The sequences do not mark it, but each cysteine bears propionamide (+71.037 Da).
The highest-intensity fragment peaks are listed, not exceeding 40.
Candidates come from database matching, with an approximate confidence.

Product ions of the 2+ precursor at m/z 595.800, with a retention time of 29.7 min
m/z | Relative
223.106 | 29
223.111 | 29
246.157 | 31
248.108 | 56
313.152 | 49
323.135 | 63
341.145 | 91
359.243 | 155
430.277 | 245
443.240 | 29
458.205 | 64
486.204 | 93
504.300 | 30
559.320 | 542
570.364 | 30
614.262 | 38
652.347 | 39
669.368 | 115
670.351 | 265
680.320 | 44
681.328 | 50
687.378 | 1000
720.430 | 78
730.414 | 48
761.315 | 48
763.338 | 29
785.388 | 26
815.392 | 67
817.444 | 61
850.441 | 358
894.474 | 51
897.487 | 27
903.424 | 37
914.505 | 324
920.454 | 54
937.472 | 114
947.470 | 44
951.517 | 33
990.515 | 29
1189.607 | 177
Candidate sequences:
1. (pyro)-QANCPLYVTK - 60%
2. something unlisted - 40%
Neutral mass: 1189.585 Da
Annotation: y6 (720.430) | y7 (894.474) | y8-18 (990.515)

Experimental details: Sample origin: Homo sapiens. Sample details: material: cerebral cortex; clinical group: chronic traumatic encephalopathy; extract: sarkosyl-insoluble fraction. Digestion: trypsin. For these measurements the instrument was timsTOF Pro.